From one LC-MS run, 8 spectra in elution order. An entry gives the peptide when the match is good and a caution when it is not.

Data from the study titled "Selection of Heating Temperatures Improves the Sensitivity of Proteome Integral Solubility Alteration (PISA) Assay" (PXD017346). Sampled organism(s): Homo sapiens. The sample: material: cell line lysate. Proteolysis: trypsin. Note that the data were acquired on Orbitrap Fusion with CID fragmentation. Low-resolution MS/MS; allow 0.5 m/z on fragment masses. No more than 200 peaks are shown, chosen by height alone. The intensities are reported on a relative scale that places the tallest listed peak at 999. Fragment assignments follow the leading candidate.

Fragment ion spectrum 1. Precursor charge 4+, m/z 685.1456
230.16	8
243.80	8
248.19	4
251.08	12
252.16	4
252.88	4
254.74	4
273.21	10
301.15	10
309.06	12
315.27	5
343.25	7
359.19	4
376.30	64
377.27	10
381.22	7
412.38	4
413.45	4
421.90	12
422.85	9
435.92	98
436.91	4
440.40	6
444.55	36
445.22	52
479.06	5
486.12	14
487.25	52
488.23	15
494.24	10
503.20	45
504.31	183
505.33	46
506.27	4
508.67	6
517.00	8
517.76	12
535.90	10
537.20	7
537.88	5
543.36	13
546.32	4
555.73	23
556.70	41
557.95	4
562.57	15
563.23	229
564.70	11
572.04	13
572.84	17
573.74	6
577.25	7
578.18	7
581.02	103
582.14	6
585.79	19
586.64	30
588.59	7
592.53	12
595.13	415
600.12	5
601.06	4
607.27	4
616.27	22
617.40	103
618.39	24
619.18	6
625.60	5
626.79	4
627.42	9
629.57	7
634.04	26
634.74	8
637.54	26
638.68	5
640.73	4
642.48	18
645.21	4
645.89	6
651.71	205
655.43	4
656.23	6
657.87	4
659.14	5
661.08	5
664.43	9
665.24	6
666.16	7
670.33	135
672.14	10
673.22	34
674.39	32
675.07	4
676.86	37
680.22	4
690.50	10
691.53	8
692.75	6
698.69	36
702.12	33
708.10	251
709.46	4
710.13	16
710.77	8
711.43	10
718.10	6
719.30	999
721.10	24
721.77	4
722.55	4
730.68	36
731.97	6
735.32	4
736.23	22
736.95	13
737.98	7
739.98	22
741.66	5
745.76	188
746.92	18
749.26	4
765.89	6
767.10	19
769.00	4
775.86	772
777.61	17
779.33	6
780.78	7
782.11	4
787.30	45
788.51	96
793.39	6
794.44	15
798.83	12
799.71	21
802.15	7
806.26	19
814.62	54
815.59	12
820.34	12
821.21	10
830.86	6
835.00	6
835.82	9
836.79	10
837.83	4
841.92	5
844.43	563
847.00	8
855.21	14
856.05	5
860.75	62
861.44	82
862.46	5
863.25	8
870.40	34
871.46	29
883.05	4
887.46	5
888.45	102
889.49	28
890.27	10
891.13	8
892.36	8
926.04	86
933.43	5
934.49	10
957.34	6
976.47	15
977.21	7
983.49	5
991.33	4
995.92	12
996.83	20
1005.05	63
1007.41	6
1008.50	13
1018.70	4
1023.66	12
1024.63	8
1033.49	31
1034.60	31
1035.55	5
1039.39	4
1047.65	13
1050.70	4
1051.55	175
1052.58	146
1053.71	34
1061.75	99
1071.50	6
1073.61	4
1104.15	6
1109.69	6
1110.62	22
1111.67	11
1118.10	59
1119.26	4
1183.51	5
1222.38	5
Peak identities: 376.30 = y1, 377.27 = y1 M+1, 487.25 = y2-NH3, 488.23 = y2-NH3 M+1, 503.20 = b2, 504.31 = y2, 505.33 = y2 M+1, 563.23 = y13 3+, 595.13 = b8 2+ or b14 3+, 616.27 = b3, 617.40 = y3, 618.39 = y3 M+1, 634.04 = y9 2+, 670.33 = b16 3+, 708.10 = y17 3+ or b17 3+, 719.30 = y11 2+, 745.76 = y18 3+ or b18 3+, 775.86 = y12 2+, 787.30 = b5, 788.51 = b19 3+, 814.62 = b12 2+, 844.43 = y13 2+, 870.40 = b6-H2O, 888.45 = b6, 889.49 = b6 M+1, 926.04 = y14 2+, 1033.49 = b7-H2O, 1051.55 = b7, 1052.58 = b7 M+1, 1061.75 = y17 2+, 1110.62 = y8, 1111.67 = y8 M+1
Peptide: [+229.1629]-IC[+57.0215]LGNTYHLGLRPGPELIQK[+229.1629]
Estimated confidence: confident, 99%
Calculated mass: 2736.5515 Da | Backbone bonds with an ion: 13 of 19 | Species: Homo sapiens

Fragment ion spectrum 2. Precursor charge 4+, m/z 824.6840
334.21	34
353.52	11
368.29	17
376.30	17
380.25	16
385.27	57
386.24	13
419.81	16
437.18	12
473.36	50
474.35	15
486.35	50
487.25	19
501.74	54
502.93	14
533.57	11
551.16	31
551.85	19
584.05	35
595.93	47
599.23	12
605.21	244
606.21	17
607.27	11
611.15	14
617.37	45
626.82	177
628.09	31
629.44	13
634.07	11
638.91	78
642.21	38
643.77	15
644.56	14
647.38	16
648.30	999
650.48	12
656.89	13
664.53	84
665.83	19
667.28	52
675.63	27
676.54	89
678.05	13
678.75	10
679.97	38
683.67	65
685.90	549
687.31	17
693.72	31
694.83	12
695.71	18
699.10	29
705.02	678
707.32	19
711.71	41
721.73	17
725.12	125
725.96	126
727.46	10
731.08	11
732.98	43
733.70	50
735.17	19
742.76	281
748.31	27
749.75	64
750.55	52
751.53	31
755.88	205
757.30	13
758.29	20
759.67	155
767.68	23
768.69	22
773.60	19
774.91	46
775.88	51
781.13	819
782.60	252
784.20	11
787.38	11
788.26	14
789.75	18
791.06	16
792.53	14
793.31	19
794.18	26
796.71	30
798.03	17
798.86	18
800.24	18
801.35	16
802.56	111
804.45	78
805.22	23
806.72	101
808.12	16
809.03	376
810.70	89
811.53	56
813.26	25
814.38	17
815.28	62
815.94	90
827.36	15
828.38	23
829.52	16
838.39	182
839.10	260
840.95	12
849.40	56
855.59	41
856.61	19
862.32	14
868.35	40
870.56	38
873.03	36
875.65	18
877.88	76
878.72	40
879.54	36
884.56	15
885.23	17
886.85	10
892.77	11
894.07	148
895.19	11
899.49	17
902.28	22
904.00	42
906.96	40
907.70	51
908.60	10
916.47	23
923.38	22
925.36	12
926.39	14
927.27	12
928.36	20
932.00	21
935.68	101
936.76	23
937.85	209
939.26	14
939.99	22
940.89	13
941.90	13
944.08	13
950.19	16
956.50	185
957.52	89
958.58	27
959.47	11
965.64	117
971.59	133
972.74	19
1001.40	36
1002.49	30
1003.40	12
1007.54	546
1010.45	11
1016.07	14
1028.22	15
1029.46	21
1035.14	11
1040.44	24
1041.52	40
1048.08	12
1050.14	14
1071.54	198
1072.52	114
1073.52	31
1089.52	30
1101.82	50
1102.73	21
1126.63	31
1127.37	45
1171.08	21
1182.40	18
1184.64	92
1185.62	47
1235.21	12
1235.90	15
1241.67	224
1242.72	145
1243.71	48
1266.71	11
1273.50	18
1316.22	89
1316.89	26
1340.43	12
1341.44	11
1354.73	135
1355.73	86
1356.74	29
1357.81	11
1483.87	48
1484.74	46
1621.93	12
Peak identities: 385.27 = y3, 386.24 = y3 M+1, 486.35 = y4, 487.25 = y4 M+1, 605.21 = b14 3+, 617.37 = y5, 648.30 = b15 3+, 685.90 = b16 3+, 705.02 = b17 3+, 742.76 = y13 2+ or b18 3+, 781.13 = b19 3+, 838.39 = b13 2+, 894.07 = b22 3+, 906.96 = b14 2+, 937.85 = b23 3+, 956.50 = y8, 957.52 = y8 M+1, 971.59 = b15 2+, 1071.54 = y9, 1072.52 = y9 M+1, 1184.64 = y10, 1185.62 = y10 M+1, 1241.67 = y11, 1242.72 = y11 M+1, 1354.73 = y12, 1355.73 = y12 M+1, 1483.87 = y13, 1484.74 = y13 M+1
Peptide: [+229.1629]-GRPNTM[+15.9949]NNYGVLLHELGLDEPLMTPLR
Estimated confidence: confident, 99%
Calculated mass: 3294.7056 Da | Backbone bonds with an ion: 10 of 26 | Species: Homo sapiens

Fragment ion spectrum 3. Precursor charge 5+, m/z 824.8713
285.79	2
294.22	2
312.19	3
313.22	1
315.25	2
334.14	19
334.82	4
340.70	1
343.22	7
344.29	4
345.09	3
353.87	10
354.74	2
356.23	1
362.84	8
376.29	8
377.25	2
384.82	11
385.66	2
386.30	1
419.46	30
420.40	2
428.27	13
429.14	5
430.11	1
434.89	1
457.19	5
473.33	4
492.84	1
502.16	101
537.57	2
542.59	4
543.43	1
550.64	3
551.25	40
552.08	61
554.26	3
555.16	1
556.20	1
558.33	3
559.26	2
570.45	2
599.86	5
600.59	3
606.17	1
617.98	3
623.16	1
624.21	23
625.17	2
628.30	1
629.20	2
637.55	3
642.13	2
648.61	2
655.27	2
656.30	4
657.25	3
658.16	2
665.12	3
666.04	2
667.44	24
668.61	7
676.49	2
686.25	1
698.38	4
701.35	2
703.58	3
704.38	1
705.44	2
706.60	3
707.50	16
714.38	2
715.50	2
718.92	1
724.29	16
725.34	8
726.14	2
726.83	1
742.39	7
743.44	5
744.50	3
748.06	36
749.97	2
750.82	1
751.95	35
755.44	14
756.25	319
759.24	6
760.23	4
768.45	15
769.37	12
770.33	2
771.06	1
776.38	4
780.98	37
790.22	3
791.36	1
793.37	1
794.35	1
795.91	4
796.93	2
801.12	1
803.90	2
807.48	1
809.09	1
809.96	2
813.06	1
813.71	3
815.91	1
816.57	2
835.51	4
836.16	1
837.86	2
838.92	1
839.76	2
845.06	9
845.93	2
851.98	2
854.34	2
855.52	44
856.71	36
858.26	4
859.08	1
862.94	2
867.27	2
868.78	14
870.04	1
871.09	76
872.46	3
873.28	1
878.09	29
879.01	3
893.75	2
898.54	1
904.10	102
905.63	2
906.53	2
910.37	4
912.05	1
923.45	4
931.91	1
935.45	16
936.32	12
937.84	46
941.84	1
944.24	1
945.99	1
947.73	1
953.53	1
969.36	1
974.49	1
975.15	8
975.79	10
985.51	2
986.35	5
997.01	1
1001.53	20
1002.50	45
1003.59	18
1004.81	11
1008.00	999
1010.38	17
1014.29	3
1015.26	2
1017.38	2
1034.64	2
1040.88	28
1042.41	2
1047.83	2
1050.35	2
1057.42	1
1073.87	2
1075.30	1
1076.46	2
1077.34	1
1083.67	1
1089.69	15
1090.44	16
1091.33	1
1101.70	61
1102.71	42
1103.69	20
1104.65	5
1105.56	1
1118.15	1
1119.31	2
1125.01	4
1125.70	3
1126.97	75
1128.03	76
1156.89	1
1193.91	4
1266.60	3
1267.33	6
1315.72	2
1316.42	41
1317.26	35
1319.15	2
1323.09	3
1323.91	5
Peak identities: 502.16 = b7 2+, 756.25 = b12 2+, 855.52 = b6, 1002.50 = b7, 1003.59 = b7 M+1, 1101.70 = b8, 1102.71 = b8 M+1
Peptide: [+229.1629]-IPNTSLFVPLTVK[+229.1629]PQGPSADGDVGAELTRPLDK[+229.1629]
Estimated confidence: tentative, 60%

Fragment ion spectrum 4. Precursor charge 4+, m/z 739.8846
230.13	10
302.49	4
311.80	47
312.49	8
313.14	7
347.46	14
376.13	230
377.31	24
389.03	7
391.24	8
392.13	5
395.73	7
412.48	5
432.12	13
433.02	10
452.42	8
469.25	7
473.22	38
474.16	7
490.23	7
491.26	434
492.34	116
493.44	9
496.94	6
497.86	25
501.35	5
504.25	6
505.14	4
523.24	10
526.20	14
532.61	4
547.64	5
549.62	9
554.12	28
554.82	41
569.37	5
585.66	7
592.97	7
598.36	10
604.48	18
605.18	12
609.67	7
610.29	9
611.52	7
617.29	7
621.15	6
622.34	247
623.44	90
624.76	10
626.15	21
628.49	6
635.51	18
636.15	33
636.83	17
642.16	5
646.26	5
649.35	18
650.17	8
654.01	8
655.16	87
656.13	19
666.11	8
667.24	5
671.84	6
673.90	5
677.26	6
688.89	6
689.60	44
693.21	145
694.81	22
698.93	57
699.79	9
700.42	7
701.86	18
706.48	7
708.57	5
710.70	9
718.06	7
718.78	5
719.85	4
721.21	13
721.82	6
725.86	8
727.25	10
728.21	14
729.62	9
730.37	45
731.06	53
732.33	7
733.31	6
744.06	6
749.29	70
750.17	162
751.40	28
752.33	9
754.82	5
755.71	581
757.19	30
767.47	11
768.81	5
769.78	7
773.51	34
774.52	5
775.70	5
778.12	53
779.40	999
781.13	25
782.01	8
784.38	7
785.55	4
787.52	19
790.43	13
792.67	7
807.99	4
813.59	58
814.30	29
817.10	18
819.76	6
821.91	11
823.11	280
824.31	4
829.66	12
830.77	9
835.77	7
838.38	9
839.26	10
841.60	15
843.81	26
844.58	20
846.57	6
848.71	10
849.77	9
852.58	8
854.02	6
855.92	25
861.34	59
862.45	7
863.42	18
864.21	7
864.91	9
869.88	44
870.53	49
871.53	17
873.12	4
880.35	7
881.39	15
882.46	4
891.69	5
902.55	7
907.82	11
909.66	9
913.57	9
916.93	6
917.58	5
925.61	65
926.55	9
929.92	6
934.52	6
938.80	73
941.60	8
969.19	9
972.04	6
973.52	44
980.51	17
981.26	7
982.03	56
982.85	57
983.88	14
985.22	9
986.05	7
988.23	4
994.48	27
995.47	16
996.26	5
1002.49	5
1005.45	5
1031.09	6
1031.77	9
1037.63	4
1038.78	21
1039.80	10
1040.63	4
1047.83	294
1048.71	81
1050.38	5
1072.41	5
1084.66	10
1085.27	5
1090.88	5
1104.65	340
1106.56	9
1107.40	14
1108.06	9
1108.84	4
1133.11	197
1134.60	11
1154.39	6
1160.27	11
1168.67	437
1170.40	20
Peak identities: 311.80 = y3 2+, 376.13 = y1, 377.31 = y1 M+1, 473.22 = y2-H2O, 474.16 = y2-H2O M+1, 491.26 = y2, 492.34 = y2 M+1, 622.34 = y3, 623.44 = y3 M+1, 655.16 = y16 3+, 693.21 = y4, 730.37 = y12 2+, 750.17 = y5, 843.81 = y14 2+, 869.88 = b13 2+, 925.61 = y15 2+, 1047.83 = b16 2+
Peptide: [+229.1629]-YEQAC[+57.0215]ILYNLGALHSMLGAMDK[+229.1629]
Estimated confidence: confident, 99%
Calculated mass: 2955.5062 Da | Backbone bonds with an ion: 11 of 21 | Species: Homo sapiens

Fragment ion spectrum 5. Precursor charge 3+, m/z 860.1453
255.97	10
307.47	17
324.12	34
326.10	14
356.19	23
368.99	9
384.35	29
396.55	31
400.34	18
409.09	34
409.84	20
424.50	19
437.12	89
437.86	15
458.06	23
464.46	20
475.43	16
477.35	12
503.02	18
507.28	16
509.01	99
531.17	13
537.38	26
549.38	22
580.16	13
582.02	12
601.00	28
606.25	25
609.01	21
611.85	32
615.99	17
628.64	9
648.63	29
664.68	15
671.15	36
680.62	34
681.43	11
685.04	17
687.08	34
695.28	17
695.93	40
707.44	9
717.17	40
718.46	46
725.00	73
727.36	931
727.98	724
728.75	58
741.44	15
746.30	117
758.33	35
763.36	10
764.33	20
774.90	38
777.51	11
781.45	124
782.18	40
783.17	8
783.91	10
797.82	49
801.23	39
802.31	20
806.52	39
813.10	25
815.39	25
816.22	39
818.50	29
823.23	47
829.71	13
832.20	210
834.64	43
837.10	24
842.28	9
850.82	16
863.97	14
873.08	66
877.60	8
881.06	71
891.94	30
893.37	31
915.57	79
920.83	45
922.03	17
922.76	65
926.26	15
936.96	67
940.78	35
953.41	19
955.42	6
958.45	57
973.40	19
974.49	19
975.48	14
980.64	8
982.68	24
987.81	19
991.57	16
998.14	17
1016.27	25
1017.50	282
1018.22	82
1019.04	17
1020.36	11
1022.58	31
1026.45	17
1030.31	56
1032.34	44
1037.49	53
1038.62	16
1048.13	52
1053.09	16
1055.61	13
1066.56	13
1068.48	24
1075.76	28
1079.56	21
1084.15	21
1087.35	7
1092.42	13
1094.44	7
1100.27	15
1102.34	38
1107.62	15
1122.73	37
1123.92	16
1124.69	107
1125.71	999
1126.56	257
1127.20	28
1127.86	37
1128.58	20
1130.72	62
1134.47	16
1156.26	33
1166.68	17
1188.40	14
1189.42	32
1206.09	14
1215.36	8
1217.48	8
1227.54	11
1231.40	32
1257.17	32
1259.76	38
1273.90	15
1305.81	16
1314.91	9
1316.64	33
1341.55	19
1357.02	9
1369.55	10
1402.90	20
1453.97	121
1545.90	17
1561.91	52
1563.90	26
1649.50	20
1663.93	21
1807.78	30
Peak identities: 725.00 = b11 2+, 727.36 = y12 2+, 781.45 = b12 2+, 806.52 = y5, 832.20 = y14 2+, 915.57 = b6, 1017.50 = y8, 1125.71 = b8, 1126.56 = b8 M+1, 1130.72 = y9, 1259.76 = y10, 1453.97 = y12, 1561.91 = b12, 1663.93 = y14
Peptide: [+229.1629]-C[+57.0215]LLADLPLPPELPGGDDLSK[+229.1629]
Estimated confidence: confident, 99%
Calculated mass: 2577.4130 Da | Backbone bonds with an ion: 6 of 19 | Species: Homo sapiens

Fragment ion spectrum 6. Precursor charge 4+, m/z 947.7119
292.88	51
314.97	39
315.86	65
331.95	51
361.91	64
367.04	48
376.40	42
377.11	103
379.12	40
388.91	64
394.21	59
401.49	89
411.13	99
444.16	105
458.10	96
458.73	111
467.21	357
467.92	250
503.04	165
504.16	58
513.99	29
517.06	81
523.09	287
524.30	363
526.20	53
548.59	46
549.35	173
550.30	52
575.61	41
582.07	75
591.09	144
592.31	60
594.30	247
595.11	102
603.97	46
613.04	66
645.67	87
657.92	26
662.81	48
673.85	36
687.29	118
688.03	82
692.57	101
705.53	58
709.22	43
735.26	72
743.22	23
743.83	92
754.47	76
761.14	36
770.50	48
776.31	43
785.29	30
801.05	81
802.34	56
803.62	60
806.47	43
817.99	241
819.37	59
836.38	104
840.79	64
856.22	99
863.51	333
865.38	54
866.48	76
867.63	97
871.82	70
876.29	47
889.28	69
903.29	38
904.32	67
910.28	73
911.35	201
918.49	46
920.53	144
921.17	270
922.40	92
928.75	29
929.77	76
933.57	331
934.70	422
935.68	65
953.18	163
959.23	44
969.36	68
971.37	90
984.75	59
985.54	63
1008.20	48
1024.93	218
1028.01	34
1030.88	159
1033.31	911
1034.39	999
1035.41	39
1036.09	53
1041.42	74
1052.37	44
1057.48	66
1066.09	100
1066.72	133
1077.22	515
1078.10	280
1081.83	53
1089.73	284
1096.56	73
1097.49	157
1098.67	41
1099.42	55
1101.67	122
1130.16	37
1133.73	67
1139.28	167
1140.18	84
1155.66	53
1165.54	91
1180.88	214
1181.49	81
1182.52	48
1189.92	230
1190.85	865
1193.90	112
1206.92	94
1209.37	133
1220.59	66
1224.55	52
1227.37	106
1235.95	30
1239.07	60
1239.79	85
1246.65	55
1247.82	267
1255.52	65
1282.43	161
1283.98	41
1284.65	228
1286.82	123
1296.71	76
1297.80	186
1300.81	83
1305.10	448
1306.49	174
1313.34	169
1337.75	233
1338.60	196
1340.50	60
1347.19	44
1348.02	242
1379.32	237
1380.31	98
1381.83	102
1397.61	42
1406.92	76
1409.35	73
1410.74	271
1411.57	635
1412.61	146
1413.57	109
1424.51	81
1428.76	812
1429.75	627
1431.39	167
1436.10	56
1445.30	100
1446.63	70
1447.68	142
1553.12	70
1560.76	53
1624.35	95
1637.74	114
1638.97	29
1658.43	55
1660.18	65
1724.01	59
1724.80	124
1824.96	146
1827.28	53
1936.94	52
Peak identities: 444.16 = a2, 467.21 = y6 2+, 523.09 = y2, 594.30 = y3, 595.11 = y3 M+1, 836.38 = y5, 867.63 = y12 2+, 911.35 = b14 2+ or y13 2+, 920.53 = b6, 933.57 = y6, 1033.31 = y15 2+ or b7, 1096.56 = y7, 1189.92 = y18 2+, 1209.37 = b19 2+, 1224.55 = y8, 1282.43 = b20 2+, 1305.10 = y20 2+, 1337.75 = b21-H2O 2+, 1410.74 = b10, 1624.35 = b26-H2O 2+
Peptide: [+229.1629]-EIADFDIFDDPESPFSTFNFQYPNQAFK[+229.1629]
Estimated confidence: fairly confident, 90%
Calculated mass: 3786.8136 Da | Backbone bonds with an ion: 11 of 27 | Species: Homo sapiens

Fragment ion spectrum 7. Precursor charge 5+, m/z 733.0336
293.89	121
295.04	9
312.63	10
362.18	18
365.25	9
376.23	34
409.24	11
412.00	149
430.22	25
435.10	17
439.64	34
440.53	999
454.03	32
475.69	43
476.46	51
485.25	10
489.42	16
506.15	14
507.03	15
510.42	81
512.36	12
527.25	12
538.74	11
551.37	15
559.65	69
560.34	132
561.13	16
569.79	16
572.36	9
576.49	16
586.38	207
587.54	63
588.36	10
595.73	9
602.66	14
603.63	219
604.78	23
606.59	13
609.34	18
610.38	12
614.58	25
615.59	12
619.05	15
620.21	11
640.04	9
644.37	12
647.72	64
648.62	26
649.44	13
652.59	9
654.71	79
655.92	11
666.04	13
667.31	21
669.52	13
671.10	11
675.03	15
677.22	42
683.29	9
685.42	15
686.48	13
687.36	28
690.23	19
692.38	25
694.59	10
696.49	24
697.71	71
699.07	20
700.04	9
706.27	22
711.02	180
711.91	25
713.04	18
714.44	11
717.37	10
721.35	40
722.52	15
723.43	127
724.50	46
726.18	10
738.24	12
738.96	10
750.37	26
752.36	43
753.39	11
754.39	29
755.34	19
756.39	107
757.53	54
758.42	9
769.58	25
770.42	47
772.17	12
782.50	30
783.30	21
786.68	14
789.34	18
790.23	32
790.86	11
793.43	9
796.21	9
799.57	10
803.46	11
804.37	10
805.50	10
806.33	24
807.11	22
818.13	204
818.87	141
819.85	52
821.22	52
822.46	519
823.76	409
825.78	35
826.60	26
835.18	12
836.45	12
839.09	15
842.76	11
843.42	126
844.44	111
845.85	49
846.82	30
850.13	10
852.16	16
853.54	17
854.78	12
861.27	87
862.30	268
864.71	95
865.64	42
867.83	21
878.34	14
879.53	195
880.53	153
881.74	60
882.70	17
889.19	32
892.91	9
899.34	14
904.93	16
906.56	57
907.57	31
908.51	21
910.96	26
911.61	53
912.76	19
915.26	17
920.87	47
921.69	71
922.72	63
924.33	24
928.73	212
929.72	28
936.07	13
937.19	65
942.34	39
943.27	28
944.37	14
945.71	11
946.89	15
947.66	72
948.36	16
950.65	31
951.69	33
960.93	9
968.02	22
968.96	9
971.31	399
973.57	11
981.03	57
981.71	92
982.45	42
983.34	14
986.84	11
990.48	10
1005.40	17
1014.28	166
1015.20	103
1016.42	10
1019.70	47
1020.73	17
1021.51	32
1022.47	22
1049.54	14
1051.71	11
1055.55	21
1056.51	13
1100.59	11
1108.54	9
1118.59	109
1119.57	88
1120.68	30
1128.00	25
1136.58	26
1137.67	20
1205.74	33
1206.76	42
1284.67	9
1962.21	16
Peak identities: 293.89 = y3 2+, 376.23 = y1, 412.00 = b6 2+ or b2-H2O, 430.22 = b2, 440.53 = y6 2+, 586.38 = y3, 587.54 = y3 M+1, 723.43 = b5, 724.50 = b5 M+1, 782.50 = y5, 818.13 = y14 2+, 822.46 = b6, 864.71 = b16 2+, 879.53 = y6, 910.96 = y16 2+, 950.65 = y7, 1014.28 = b19 2+
Peptide: [+229.1629]-EAPPVVPPLANAISAALVSPATSQSIAPPVPLK[+229.1629]
Estimated confidence: fairly confident, 90%
Calculated mass: 3660.1272 Da | Backbone bonds with an ion: 11 of 32 | Species: Homo sapiens

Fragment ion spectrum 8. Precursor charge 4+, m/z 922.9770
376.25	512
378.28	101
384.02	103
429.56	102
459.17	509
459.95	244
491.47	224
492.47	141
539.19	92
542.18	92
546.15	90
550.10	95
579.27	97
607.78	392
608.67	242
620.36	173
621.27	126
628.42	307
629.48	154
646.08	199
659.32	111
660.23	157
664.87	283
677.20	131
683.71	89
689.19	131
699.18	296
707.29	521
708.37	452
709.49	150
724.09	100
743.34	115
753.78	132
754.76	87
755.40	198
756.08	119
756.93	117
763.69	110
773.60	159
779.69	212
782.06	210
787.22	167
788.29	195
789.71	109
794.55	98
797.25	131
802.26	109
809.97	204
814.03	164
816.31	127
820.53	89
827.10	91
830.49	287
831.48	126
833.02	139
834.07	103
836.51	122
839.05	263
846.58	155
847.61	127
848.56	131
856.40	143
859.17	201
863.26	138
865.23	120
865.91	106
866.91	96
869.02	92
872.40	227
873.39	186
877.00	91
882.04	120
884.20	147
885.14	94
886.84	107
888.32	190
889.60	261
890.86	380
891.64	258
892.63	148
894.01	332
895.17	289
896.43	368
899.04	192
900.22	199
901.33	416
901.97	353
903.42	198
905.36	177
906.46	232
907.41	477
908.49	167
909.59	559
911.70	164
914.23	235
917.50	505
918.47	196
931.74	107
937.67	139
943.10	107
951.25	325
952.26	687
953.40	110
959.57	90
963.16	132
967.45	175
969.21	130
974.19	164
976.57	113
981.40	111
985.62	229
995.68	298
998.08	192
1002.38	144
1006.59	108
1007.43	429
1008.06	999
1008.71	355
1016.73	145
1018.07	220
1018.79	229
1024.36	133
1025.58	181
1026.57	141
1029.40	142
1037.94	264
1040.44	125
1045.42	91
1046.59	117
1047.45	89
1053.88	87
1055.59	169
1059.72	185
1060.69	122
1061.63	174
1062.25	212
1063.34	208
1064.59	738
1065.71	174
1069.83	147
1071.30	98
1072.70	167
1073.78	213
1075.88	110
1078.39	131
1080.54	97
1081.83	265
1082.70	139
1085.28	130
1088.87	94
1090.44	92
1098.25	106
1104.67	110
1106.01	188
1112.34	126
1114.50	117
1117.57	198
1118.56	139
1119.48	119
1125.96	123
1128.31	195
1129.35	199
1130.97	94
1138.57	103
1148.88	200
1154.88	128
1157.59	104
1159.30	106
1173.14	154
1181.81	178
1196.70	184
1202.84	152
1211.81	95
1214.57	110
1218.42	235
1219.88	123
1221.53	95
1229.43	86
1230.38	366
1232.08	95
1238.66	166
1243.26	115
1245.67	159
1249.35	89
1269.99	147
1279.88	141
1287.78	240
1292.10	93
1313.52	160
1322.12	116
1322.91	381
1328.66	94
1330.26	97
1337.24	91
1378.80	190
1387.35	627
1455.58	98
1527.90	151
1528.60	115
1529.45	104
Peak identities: 376.25 = y1, 459.17 = y6 2+, 620.36 = y3, 707.29 = y4, 820.53 = y5, 917.50 = y6, 918.47 = y6 M+1, 951.25 = b17 2+, 1007.43 = b18 2+, 1046.59 = y7, 1047.45 = y7 M+1, 1117.57 = y8, 1118.56 = y8 M+1, 1181.81 = y19 2+, 1287.78 = y21 2+
Peptide: [+229.1629]-DSGGAAVAEQVLSIMEIILDESNAEPLSEDK[+229.1629]
Estimated confidence: fairly confident, 90%
Calculated mass: 3687.8806 Da | Backbone bonds with an ion: 11 of 30 | Species: Homo sapiens